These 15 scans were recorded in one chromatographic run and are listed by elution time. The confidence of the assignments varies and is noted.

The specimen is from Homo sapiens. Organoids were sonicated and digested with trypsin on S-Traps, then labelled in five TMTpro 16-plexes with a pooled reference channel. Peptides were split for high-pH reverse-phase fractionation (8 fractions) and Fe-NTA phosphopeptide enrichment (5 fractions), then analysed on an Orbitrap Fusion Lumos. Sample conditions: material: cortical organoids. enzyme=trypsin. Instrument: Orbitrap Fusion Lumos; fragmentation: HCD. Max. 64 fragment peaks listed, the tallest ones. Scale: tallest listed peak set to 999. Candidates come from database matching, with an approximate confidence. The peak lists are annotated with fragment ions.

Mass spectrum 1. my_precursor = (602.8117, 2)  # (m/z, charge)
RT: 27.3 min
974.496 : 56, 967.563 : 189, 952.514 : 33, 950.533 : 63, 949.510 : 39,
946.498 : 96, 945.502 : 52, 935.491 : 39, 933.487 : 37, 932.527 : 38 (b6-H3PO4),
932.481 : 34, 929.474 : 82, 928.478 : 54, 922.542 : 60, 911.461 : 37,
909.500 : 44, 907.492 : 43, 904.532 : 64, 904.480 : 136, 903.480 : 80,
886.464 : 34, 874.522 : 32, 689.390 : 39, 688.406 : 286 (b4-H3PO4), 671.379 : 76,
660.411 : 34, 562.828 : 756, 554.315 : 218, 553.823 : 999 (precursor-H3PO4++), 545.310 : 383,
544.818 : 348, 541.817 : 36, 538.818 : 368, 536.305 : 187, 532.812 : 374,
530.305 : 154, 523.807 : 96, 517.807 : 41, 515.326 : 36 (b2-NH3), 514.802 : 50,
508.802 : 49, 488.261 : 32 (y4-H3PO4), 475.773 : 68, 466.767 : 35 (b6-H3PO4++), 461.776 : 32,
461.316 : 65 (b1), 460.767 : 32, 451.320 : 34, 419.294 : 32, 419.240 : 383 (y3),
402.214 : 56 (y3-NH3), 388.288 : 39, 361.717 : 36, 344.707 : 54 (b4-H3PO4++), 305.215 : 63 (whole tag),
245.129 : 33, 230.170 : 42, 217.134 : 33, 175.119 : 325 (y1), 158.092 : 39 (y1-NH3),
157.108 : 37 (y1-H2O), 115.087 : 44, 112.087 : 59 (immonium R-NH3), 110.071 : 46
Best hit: (+304.21)-RASS(+79.97)PFR
Est. probability: 0.95
PTMs: a TMTpro tag on the N-terminus and phosphorylation on S4; Calculated mass: 1203.6086 Da; Share of listed intensity explained: 33%

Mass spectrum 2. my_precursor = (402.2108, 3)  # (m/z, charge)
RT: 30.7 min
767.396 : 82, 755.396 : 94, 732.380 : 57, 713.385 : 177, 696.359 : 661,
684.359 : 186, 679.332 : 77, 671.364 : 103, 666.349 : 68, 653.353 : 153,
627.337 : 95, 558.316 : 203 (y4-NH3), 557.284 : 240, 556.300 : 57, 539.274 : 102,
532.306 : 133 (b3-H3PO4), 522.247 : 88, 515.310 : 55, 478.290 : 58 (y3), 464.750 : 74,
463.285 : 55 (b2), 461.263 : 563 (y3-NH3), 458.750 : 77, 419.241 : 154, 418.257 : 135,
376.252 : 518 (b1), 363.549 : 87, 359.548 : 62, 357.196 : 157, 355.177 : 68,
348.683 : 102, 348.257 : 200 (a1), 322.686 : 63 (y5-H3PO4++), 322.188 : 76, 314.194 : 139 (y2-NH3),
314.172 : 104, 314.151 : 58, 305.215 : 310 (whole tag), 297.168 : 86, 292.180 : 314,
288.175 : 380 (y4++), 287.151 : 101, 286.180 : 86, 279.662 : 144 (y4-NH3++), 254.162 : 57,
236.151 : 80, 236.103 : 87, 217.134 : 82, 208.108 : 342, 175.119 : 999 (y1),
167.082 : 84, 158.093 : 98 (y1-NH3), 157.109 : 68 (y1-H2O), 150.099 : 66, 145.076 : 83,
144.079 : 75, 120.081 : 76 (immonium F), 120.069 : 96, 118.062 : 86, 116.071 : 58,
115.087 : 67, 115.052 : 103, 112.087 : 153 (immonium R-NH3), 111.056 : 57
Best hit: (+304.21)-ASS(+79.97)PFRR
Est. probability: 0.99
PTMs: a TMTpro tag on the N-terminus and phosphorylation on S3; Calculated mass: 1203.6086 Da; Share of listed intensity explained: 43%

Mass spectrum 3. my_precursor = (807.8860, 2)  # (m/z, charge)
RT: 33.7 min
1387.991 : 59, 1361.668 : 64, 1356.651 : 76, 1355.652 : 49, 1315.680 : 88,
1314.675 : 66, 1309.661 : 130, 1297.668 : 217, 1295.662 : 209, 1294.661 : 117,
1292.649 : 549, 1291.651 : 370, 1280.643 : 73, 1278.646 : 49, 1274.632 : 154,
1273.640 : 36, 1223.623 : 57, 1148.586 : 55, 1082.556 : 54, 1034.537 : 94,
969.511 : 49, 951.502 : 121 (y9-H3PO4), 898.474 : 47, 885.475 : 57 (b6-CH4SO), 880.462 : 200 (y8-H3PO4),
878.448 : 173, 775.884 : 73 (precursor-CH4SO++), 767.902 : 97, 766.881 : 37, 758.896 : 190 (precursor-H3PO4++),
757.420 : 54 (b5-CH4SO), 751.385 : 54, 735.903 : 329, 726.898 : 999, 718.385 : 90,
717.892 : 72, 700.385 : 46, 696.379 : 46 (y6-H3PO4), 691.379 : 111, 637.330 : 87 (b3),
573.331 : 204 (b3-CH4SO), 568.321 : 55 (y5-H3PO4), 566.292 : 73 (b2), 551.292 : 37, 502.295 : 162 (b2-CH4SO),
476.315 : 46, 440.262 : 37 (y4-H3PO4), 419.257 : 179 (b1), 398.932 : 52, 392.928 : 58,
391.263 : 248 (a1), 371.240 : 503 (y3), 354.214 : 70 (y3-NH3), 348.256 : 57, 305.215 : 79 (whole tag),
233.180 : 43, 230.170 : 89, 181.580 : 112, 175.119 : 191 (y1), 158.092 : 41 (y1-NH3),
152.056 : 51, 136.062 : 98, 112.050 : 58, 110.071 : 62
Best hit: (+304.21)-NM(+15.99)APSQQS(+79.97)PVR
Est. probability: 0.98
PTMs: a TMTpro tag on the N-terminus, oxidation on M2 and phosphorylation on S8; Calculated mass: 1613.7557 Da; Share of listed intensity explained: 33%

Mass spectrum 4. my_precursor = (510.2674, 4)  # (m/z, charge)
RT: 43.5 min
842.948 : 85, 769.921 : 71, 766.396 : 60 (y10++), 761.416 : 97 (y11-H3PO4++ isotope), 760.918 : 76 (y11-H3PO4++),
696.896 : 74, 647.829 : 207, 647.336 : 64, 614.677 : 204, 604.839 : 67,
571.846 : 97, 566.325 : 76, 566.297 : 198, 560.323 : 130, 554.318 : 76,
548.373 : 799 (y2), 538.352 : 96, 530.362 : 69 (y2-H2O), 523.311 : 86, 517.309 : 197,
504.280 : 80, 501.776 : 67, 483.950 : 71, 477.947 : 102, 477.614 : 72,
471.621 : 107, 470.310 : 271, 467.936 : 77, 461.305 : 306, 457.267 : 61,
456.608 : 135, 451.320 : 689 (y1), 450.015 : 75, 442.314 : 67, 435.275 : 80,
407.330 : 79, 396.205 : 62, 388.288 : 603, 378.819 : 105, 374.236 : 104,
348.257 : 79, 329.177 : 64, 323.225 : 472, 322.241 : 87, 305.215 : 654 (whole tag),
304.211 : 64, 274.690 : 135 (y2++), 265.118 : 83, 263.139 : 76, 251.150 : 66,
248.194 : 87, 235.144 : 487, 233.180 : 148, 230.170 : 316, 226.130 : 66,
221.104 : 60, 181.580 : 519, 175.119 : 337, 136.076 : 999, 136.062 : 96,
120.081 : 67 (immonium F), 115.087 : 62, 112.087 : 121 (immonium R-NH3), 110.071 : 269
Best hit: (+304.21)-DSSFTEVPRS(+79.97)PK(+304.21)
Est. probability: 0.55
Alternative assignments: (+304.21)-DS(+79.97)SFTEVPRSPK(+304.21) (0.15); (+304.21)-DSS(+79.97)FTEVPRSPK(+304.21) (0.10); (+304.21)-DSSFT(+79.97)EVPRSPK(+304.21) (0.10)
Positional isomers that this scan does not fully resolve.

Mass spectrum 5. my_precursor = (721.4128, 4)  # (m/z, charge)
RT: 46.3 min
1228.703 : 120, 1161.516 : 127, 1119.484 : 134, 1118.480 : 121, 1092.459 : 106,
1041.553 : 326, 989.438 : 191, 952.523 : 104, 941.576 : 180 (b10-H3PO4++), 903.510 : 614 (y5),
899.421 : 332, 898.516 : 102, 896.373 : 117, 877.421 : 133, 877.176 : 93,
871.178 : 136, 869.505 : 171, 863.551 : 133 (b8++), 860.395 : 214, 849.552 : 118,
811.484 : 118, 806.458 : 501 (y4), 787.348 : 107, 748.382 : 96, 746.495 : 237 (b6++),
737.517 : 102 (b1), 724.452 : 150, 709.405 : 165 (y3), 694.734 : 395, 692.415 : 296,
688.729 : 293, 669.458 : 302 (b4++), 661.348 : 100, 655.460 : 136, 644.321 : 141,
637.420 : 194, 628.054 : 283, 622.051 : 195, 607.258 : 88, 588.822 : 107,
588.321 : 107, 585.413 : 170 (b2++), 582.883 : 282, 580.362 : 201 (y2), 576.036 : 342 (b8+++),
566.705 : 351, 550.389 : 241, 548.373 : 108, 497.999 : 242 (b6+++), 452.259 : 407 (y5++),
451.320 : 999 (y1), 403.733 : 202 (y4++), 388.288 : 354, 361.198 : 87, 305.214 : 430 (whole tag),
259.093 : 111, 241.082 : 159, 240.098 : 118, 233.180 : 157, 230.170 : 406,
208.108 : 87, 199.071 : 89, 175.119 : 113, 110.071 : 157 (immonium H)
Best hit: (+304.21)-K(+304.21)K(+304.21)PAPGPHSS(+79.97)PPEEK(+304.21)
Est. probability: 0.80
Alternative assignments: (+304.21)-K(+304.21)K(+304.21)PAPGPHS(+79.97)SPPEEK(+304.21) (0.20)
Positional isomers that this scan does not fully resolve.

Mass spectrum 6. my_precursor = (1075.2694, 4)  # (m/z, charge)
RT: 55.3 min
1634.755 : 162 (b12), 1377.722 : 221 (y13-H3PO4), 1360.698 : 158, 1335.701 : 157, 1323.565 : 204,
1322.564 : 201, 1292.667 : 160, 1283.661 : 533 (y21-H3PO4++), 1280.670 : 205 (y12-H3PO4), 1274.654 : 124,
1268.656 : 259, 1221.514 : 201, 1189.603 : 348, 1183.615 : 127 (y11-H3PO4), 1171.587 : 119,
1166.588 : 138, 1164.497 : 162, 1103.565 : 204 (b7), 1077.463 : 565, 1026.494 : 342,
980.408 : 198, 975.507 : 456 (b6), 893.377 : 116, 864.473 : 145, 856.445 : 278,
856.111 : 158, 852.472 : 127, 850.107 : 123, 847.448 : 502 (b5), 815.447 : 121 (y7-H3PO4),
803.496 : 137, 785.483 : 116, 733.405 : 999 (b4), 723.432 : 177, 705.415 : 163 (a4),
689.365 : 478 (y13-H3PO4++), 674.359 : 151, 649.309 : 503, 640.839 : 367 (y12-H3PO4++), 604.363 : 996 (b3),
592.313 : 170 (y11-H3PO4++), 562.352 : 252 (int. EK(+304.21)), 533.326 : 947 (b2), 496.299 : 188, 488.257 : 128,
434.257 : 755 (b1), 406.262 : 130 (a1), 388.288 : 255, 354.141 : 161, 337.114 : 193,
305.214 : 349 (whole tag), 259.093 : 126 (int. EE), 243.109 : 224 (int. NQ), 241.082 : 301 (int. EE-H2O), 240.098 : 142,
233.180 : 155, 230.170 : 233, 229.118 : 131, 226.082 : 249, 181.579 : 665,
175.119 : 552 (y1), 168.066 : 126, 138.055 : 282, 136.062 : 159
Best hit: (+304.21)-EVAENQQNQSSDPEEEK(+304.21)GSQPPPAAESQS(+79.97)SLRR
Est. probability: 0.35
Alternative assignments: (+304.21)-EVAENQQNQSSDPEEEK(+304.21)GSQPPPAAESQSS(+79.97)LRR (0.30); (+304.21)-EVAENQQNQSSDPEEEK(+304.21)GSQPPPAAES(+79.97)QSSLRR (0.25)
Positional isomers that this scan does not fully resolve.

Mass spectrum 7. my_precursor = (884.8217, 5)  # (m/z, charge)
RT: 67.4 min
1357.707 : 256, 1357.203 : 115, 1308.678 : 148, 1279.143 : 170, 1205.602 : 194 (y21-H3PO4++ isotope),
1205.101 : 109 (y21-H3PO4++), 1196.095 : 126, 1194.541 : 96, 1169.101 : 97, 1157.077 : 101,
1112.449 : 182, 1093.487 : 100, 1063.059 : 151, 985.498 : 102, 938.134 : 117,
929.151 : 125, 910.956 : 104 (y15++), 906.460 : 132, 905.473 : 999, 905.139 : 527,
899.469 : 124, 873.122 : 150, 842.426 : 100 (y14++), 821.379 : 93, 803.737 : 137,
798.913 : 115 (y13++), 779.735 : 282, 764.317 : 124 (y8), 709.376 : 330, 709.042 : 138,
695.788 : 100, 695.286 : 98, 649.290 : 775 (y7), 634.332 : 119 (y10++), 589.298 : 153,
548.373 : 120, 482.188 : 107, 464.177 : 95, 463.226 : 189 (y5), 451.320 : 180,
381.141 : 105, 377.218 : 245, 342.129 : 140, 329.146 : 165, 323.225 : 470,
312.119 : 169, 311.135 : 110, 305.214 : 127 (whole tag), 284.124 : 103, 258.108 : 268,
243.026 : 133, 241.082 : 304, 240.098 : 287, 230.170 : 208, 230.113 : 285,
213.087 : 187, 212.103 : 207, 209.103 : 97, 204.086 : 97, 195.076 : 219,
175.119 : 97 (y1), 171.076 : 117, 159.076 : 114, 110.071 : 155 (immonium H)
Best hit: (+304.21)-QEASTGQSPEDHASLAPPLS(+79.97)PDHSSLEAK(+304.21)DGESGGSR
Est. probability: 0.40
Alternative assignments: (+304.21)-QEASTGQS(+79.97)PEDHASLAPPLSPDHSSLEAK(+304.21)DGESGGSR (0.30); (+304.21)-QEAS(+79.97)TGQSPEDHASLAPPLSPDHSSLEAK(+304.21)DGESGGSR (0.10); (+304.21)-QEAST(+79.97)GQSPEDHASLAPPLSPDHSSLEAK(+304.21)DGESGGSR (0.05)
Positional isomers that this scan does not fully resolve.

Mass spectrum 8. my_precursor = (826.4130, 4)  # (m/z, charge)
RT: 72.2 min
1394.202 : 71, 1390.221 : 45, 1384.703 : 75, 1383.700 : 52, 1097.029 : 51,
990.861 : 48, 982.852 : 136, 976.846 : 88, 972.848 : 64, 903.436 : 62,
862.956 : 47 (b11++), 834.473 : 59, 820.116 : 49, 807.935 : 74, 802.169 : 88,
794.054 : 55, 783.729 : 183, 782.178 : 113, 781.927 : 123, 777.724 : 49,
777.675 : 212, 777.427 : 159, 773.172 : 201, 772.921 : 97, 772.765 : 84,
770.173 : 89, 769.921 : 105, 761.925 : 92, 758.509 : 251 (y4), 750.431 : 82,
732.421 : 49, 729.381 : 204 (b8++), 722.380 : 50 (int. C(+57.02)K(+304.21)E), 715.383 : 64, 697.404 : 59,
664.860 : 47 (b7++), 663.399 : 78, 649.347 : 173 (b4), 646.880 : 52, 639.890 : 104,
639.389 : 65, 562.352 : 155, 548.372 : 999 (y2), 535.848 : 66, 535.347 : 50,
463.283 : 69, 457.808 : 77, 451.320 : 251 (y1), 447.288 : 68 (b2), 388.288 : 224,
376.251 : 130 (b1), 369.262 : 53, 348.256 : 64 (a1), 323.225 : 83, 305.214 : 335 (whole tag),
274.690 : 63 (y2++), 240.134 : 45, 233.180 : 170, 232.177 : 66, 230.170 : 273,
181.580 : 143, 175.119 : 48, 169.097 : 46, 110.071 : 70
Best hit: (+304.21)-AASDSC(+57.02)K(+304.21)EPVANSRES(+79.97)S(+79.97)PLPK(+304.21)
Est. probability: 0.45
Alternative assignments: (+304.21)-AASDSC(+57.02)K(+304.21)EPVANS(+79.97)RESS(+79.97)PLPK(+304.21) (0.35); (+304.21)-AASDSC(+57.02)K(+304.21)EPVANS(+79.97)RES(+79.97)SPLPK(+304.21) (0.10)
Positional isomers that this scan does not fully resolve.

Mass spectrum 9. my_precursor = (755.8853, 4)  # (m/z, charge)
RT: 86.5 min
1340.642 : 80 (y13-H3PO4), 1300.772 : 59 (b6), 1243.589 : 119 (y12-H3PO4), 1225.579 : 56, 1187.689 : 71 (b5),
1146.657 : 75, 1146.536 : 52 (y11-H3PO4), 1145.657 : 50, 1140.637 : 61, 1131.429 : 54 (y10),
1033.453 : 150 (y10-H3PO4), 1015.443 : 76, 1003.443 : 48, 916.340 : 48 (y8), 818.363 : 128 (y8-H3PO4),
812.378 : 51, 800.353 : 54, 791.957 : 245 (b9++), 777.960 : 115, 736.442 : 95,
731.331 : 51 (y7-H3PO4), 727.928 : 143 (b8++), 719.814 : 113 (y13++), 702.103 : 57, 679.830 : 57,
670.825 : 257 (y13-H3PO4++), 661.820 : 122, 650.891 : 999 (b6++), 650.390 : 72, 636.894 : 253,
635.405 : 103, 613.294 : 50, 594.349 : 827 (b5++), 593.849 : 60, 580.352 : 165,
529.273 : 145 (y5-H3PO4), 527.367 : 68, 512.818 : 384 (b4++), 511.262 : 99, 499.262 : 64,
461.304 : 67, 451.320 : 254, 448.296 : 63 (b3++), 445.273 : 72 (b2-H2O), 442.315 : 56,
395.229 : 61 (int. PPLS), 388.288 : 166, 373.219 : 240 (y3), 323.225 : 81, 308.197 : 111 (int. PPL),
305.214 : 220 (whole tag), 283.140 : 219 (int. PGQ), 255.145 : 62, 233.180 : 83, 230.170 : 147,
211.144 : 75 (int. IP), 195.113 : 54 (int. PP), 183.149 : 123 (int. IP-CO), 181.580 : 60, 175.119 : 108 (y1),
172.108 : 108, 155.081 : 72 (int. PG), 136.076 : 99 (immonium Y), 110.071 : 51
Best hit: (+304.21)-TGK(+304.21)EYIPGQPPLSQSSDSS(+79.97)PTR
Est. probability: 0.80
Alternative assignments: (+304.21)-TGK(+304.21)EYIPGQPPLSQSSDS(+79.97)SPTR (0.15)
Positional isomers that this scan does not fully resolve.

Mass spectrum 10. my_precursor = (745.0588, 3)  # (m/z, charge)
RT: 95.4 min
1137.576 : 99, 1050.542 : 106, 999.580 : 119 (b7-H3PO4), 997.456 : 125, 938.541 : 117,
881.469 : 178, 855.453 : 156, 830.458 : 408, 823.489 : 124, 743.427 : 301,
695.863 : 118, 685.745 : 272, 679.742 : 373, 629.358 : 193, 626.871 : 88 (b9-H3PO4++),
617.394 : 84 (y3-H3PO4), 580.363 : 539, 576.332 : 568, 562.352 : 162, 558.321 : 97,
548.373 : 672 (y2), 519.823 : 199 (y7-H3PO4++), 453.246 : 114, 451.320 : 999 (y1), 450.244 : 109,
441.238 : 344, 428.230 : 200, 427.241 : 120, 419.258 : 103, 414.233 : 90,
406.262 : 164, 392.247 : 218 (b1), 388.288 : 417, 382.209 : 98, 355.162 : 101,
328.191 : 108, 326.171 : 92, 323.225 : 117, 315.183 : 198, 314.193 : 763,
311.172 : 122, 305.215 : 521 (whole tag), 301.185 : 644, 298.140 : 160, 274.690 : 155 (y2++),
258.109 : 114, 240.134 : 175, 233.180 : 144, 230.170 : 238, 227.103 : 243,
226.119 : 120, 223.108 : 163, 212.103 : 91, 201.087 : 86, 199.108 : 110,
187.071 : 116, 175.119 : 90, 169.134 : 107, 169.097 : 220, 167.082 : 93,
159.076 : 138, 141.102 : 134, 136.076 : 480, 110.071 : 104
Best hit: (+304.21)-SPQLS(+79.97)LSPRPAS(+79.97)PK(+304.21)
Est. probability: 0.65
Alternative assignments: (+304.21)-SPQLSLS(+79.97)PRPAS(+79.97)PK(+304.21) (0.25)
Positional isomers that this scan does not fully resolve.

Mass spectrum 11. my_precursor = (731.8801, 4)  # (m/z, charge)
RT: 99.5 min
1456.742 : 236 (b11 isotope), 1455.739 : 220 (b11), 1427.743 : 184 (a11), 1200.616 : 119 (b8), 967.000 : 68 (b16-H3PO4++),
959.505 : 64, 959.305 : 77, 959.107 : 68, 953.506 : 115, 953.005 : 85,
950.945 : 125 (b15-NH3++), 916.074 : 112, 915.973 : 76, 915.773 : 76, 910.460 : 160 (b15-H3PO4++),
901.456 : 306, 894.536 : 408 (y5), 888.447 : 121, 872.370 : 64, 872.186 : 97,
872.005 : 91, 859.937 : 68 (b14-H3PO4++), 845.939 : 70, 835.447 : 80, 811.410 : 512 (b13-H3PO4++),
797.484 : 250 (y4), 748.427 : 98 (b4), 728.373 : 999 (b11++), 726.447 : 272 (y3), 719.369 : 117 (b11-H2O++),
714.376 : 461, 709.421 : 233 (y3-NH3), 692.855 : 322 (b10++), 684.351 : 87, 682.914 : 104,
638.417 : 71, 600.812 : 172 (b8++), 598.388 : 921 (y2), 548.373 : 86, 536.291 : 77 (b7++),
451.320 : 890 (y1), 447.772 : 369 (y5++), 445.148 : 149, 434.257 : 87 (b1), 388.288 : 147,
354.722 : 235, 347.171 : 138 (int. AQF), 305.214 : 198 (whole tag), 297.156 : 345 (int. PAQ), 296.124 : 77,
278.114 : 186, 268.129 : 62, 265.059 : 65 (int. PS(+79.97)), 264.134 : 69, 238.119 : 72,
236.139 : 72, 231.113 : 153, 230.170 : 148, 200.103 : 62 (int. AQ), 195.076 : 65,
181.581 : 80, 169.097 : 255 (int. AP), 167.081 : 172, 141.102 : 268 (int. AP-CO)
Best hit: (+304.21)-EASRPPEEPSAPS(+79.97)PTLPAQFK(+304.21)
Est. probability: 0.99
PTMs: a TMTpro tag on the N-terminus, phosphorylation on S13 and a TMTpro tag on K21; Calculated mass: 2923.4978 Da; Share of listed intensity explained: 67%

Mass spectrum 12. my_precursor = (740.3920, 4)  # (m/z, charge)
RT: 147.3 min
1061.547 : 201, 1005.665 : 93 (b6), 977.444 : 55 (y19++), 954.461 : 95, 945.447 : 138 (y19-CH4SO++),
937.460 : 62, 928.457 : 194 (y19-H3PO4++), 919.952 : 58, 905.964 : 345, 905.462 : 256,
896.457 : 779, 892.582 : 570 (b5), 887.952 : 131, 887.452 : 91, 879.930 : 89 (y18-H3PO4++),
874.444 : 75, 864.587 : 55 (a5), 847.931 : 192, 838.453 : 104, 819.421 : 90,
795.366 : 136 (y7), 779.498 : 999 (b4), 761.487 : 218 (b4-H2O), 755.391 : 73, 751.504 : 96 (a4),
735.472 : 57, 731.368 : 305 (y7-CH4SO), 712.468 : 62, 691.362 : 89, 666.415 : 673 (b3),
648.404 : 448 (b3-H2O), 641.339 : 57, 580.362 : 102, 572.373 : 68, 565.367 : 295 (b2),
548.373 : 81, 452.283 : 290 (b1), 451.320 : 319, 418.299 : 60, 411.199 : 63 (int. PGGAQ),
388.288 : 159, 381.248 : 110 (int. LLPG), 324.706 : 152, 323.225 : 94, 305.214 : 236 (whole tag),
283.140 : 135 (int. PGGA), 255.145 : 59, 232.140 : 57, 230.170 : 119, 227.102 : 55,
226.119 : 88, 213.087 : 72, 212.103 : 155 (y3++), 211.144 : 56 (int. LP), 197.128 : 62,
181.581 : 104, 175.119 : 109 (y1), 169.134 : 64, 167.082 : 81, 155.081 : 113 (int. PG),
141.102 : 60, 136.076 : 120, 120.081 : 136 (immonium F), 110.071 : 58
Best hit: (+304.21)-FITLLLPGGAQTAVRPGS(+79.97)PSTSTM(+15.99)R
Est. probability: 0.80
Alternative assignments: (+304.21)-FITLLLPGGAQT(+79.97)AVRPGSPSTSTM(+15.99)R (0.10)
Positional isomers that this scan does not fully resolve.

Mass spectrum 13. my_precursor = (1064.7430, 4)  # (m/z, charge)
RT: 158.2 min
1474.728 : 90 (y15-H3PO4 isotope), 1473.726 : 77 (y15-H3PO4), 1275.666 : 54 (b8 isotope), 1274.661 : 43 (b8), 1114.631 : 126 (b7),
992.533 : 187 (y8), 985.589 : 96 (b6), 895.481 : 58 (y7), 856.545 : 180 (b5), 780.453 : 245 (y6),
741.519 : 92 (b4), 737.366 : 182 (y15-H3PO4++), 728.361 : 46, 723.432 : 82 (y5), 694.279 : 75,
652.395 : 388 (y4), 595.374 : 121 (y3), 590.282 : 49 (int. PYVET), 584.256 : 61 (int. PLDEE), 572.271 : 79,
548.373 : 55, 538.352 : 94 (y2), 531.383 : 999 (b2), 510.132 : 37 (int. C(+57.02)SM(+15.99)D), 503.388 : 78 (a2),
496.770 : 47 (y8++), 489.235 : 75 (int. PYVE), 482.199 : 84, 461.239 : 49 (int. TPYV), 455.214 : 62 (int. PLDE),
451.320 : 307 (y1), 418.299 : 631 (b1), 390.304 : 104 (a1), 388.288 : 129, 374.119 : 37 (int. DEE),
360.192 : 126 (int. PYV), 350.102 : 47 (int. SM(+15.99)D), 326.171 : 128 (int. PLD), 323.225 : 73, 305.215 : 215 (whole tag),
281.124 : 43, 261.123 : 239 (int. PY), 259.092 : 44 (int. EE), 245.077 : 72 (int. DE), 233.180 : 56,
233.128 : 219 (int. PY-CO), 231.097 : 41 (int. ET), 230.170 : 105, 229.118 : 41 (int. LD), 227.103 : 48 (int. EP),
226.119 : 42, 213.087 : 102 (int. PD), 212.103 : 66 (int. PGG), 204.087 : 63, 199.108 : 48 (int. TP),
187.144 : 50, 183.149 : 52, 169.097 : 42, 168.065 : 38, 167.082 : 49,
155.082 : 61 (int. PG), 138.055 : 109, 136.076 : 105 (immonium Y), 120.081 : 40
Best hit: (+304.21)-LIPLDEEC(+57.02)SM(+15.99)DETPYVETLEPGGSGGS(+79.97)PDGAGGSK(+304.21)
Est. probability: 0.65
Alternative assignments: (+304.21)-LIPLDEEC(+57.02)SM(+15.99)DETPYVETLEPGGS(+79.97)GGSPDGAGGSK(+304.21) (0.20)
Positional isomers that this scan does not fully resolve.

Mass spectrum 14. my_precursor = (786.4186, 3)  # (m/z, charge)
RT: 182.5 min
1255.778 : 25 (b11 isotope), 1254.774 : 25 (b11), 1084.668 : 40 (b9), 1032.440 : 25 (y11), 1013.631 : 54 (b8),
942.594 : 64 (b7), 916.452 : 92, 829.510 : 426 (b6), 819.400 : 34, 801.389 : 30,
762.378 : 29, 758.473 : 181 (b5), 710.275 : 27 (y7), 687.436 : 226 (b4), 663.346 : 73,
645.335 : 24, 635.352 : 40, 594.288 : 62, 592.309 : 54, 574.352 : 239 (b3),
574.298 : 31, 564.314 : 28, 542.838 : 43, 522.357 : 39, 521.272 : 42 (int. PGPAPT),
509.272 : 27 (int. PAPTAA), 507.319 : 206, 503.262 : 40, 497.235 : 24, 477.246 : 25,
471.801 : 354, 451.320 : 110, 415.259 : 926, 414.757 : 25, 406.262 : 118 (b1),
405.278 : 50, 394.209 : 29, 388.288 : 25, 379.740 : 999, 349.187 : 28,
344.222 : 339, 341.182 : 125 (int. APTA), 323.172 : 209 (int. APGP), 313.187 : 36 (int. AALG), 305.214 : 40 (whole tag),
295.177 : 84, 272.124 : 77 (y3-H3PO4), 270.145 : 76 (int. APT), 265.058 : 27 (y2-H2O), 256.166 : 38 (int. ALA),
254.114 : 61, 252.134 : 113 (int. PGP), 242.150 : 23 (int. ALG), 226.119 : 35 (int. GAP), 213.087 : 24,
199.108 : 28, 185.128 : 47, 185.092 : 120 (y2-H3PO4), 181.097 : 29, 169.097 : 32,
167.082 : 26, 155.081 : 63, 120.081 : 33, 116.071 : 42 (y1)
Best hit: (+304.21)-TPALAALAALGAPGPAPTAASS(+79.97)P
Est. probability: 0.95
PTMs: a TMTpro tag on the N-terminus and phosphorylation on S22; Calculated mass: 2356.2364 Da; Share of listed intensity explained: 37%

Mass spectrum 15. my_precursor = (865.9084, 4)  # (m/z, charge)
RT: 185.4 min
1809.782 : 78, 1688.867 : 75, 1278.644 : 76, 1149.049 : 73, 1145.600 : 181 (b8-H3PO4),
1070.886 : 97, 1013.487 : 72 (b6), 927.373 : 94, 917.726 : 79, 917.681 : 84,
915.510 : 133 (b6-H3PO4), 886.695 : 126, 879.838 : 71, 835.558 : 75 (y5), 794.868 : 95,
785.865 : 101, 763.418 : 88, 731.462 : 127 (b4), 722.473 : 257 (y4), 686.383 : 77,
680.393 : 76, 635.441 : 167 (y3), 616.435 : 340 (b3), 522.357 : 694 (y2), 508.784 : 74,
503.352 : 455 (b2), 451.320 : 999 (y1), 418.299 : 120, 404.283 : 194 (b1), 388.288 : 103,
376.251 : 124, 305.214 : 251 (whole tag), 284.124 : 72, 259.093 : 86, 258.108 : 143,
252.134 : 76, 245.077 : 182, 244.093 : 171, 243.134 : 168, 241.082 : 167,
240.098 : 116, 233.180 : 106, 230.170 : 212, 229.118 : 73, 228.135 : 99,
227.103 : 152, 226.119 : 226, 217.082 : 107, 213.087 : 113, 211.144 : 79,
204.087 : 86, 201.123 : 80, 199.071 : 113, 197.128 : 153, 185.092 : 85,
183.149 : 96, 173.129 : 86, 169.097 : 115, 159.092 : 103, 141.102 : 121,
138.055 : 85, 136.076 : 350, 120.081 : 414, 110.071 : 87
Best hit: (+304.21)-VVIDS(+79.97)DTEDS(+79.97)GSDENLDQELLSLAK(+304.21)
Est. probability: 0.45
Alternative assignments: (+304.21)-VVIDS(+79.97)DTEDSGS(+79.97)DENLDQELLSLAK(+304.21) (0.40)
Positional isomers that this scan does not fully resolve.